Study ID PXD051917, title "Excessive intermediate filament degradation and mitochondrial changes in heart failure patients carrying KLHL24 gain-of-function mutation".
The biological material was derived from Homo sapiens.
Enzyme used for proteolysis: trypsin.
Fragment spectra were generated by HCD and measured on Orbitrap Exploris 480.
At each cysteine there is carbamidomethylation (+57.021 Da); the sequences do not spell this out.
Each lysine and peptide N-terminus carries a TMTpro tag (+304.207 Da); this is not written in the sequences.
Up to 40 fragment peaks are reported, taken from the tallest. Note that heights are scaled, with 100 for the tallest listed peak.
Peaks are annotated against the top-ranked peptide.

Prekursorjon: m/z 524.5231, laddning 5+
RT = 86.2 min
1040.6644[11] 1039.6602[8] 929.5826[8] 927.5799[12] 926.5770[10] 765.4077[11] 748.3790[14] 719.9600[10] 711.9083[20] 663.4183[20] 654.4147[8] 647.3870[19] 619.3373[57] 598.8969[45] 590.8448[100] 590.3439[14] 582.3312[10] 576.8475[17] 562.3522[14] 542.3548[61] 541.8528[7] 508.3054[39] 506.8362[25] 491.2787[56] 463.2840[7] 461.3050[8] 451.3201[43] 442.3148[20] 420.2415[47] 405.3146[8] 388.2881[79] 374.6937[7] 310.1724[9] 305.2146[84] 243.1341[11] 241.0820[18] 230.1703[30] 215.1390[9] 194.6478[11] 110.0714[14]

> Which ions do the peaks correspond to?
451.3201: y(1) +K
442.3148: y(2)^2 +K
506.8362: y(3)^2 +E
542.3548: y(4)^2 +A
598.8969: y(5)^2 +L
663.4183: y(6)^2 +E
719.9600: y(7)^2 +L
420.2415: b(1) +D
491.2787: b(2) +A
619.3373: b(3) +Q
748.3790: b(4) +E
590.8448: b(5)^2 +K
647.3870: b(6)^2 +L
711.9083: b(7)^2 +E
654.4147: y(6)-H2O^2
582.3312: b(5)-NH3^2
463.2840: a(2)
215.1390: int. LE-CO
243.1341: int. LE
562.3522: int. EK
305.2146: intact tag

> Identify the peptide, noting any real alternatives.
DAQEKLELAEKK (confidence 99%)

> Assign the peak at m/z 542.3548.
Peak at m/z 542.3548, assigned y(4)^2: the last 4 residues (AEKK), charge 2+.